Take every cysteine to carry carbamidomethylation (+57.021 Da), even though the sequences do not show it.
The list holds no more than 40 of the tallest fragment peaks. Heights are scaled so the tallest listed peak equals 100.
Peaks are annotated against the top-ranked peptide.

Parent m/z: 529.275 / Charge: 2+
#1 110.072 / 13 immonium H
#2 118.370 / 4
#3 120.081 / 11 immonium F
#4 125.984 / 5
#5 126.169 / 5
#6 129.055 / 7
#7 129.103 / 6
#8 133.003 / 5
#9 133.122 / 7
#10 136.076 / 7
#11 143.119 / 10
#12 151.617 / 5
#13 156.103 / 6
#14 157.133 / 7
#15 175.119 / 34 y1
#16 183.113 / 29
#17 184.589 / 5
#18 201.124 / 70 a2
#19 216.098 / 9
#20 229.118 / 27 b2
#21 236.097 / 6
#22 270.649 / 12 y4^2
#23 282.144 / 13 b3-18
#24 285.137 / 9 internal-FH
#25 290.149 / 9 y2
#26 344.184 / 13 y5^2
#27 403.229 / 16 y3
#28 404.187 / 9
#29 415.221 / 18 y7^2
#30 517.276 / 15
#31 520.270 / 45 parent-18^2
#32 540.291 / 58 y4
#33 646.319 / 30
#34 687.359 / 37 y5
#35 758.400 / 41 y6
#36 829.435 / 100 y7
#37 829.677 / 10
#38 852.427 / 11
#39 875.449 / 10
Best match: EVAAFHLDR
Match probability: 0.99
PTMs: none
Molecular formula: C47H72N14O14
Bond coverage: 7 of 8
Protein: Glycosaminoglycan xylosylkinase (FAM20B, O75063)
Protein positions: 147-155
Species: Homo sapiens
Precursor neutral mass: 1056.535 Da
Order taken from the database: E1-V2

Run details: The origin of the sample is Homo sapiens. Frag. method: HCD.